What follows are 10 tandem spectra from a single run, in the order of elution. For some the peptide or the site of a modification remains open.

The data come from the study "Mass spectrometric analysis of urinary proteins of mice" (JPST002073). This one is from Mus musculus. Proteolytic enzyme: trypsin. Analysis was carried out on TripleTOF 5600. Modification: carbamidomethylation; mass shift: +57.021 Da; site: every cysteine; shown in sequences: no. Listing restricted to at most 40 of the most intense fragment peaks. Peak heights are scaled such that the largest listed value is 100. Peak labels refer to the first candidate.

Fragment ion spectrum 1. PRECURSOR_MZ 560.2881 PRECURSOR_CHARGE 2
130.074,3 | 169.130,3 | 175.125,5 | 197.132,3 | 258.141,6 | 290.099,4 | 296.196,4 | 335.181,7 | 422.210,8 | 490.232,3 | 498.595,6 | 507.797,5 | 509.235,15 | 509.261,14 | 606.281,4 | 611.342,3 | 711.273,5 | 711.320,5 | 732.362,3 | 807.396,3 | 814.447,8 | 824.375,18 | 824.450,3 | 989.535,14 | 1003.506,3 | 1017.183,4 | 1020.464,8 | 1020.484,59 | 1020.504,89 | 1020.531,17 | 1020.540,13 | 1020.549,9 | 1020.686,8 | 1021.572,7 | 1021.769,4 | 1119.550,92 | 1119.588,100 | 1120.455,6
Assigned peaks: none
Best match: none found

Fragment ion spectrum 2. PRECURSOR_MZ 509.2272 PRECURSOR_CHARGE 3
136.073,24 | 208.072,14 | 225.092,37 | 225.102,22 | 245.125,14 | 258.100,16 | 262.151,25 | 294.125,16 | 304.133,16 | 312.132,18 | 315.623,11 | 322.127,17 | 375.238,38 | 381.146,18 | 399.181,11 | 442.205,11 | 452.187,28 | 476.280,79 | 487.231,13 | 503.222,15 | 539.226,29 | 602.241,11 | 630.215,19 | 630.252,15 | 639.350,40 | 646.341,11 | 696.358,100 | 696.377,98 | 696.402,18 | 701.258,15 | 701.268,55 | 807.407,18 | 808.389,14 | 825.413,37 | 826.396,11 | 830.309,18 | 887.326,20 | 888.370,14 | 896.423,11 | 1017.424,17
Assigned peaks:
696.358,y6
476.280,y4
701.268,b7
639.350,y5
375.238,y3
825.413,y7
452.187,b5-H2O
262.151,y2
136.073,imm. Y
225.102,b2
887.326,b9
830.309,b8
312.132,b3
381.146,b4-H2O
807.407,y7-H2O
294.125,b3-H2O
503.222,parent-H2O+++
245.125,y2-NH3
808.389,y7-NH3
315.623,b6++
Best match: SHSSACAEGYTLSR
Estimated probability: 99%

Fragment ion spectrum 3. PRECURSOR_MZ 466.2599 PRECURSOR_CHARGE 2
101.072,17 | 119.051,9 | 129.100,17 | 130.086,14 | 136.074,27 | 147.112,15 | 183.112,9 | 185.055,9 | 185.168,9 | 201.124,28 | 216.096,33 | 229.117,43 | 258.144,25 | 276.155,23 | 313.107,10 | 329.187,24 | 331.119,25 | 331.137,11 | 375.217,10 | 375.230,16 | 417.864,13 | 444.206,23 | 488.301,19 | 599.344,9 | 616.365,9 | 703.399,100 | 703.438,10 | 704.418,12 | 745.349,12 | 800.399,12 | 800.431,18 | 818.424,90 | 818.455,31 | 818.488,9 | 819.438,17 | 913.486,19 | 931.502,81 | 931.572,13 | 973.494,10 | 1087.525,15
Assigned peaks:
703.399,y6
818.424,y7
931.502,parent
229.117,b2
216.096,internal-SQ
201.124,a2
258.144,y2-H2O
444.206,b4
276.155,y2
488.301,y4
129.100,y1-H2O
375.230,y3
147.112,y1
130.086,y1-NH3
599.344,y5-NH3
616.365,y5
Best match: IDSQLVEK
Estimated probability: 99%

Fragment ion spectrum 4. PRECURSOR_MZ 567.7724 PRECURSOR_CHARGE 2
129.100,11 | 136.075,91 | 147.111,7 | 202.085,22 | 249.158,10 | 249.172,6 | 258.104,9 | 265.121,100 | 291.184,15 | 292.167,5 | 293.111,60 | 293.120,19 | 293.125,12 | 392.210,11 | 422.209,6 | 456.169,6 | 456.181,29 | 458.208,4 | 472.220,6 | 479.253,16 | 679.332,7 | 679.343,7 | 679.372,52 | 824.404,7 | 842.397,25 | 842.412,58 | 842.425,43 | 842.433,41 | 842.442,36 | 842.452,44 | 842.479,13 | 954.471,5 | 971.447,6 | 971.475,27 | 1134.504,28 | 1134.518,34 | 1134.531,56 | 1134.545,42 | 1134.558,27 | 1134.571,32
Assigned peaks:
265.121,a2
136.075,imm. Y
293.111,b2
1134.531,parent
679.372,y7
842.425,y8
456.181,b3
971.475,y9
479.253,y5
392.210,y4
824.404,y8-H2O
147.111,y1
Best match: YEYLSSTSGK
Estimated probability: 99%

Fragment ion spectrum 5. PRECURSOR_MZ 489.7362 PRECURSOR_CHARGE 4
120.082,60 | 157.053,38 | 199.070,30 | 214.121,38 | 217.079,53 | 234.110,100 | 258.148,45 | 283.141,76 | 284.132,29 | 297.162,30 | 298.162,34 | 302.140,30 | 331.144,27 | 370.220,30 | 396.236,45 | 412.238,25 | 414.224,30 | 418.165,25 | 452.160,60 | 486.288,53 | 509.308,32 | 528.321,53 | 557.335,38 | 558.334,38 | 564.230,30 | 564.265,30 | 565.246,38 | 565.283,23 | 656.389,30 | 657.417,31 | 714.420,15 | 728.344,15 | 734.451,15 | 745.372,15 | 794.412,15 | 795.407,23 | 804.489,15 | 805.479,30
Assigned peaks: none
Best match: no peptide assigned

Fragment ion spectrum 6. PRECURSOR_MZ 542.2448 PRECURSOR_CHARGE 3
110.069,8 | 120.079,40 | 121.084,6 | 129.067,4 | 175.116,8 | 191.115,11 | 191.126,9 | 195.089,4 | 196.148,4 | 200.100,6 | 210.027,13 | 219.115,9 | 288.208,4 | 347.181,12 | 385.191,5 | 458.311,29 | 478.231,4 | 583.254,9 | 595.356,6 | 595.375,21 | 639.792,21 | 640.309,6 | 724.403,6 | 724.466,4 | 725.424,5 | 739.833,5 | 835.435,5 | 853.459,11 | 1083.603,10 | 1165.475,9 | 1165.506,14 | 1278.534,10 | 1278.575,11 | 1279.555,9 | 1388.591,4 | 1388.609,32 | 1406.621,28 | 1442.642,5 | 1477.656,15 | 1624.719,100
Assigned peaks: none
Best match: no confident match

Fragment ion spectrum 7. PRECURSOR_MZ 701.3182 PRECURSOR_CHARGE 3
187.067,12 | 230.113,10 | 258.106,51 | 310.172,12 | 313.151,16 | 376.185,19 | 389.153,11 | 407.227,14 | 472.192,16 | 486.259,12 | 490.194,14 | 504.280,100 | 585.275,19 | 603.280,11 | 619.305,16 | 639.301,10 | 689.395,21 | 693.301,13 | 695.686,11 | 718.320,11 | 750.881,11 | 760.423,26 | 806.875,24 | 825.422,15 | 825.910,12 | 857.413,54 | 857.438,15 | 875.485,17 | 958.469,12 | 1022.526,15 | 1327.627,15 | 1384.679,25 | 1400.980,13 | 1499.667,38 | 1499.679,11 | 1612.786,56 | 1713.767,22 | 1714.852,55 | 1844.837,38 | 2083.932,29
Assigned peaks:
504.280,y4
1612.786,y15
857.413,y16++
258.106,b3
1844.837,y17
760.423,y7
1384.679,y13
806.875,y15++
689.395,y6
585.275,y10++
472.192,b5-H2O
857.438,y8-H2O
1022.526,y9
1327.627,y12
407.227,y3
490.194,b5
310.172,y2
958.469,y18++
718.320,b7
603.280,b6
389.153,b4
1499.679,y14
230.113,a3
639.301,y18+++
Best match: ADAMTLDGGTM(ox)FDAGKPPYK
Estimated probability: 99%

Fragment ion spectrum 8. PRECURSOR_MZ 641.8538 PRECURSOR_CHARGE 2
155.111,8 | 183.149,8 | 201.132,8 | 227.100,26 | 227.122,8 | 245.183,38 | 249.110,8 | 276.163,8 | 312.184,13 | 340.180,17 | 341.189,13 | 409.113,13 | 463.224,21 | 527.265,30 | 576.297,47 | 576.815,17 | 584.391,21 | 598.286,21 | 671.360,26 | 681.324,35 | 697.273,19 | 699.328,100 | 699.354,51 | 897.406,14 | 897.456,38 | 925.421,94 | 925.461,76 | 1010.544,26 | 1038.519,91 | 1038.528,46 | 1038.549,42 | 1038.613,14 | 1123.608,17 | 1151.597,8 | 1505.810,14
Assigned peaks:
925.421,b9
1038.519,b10
699.354,b7
576.297,b11++
245.183,y2
681.324,b7-H2O
527.265,b5
227.100,internal-PE
463.224,b9++
598.286,b6
1123.608,a11
1151.597,b11
Best match: RGSPEATPELLL
Estimated probability: 99%

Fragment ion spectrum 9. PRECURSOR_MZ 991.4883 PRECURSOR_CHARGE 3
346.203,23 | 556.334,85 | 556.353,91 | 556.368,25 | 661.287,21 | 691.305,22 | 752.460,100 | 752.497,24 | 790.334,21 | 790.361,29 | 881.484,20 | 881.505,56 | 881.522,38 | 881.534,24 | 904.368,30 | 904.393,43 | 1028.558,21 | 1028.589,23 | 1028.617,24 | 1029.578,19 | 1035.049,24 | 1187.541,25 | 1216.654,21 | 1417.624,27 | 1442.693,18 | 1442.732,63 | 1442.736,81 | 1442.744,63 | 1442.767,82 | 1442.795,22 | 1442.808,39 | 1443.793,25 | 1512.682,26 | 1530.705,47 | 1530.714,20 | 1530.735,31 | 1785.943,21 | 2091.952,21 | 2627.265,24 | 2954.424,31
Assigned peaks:
752.460,y7
556.353,y5
1442.744,y13
881.505,y8
904.393,b8
1417.624,b13
1512.682,b14-H2O
1187.541,b11
2627.265,b24
1035.049,y19++
1028.589,y9
346.203,y3
661.287,b6
790.334,b7
1216.654,y11
2091.952,b19
1785.943,y16
1530.714,b14
Best match: STCAQLENPSVETLPESTFEPVPIQAK
Estimated probability: 90%

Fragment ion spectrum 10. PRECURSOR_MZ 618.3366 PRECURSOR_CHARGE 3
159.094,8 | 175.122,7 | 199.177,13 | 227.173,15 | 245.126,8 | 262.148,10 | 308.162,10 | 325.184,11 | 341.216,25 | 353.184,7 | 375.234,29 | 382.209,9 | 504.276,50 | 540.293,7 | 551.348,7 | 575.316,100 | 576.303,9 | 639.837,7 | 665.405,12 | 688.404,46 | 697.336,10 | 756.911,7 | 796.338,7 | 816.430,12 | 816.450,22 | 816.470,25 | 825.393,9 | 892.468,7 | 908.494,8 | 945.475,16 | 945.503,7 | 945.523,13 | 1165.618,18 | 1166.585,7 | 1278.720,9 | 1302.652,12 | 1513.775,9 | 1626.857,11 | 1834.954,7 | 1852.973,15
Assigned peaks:
575.316,y5
504.276,y4
688.404,y6
375.234,y3
341.216,b3
816.450,y7
1165.618,b10
227.173,b2
199.177,a2
1302.652,y11
665.405,b6
325.184,internal-LNP
262.148,y2
382.209,internal-PLNG
908.494,b8
245.126,y2-NH3
159.094,imm. W
945.503,y8
551.348,b5
175.122,y1
Best match: ILNPLNGWEQLAELSR
Estimated probability: 99%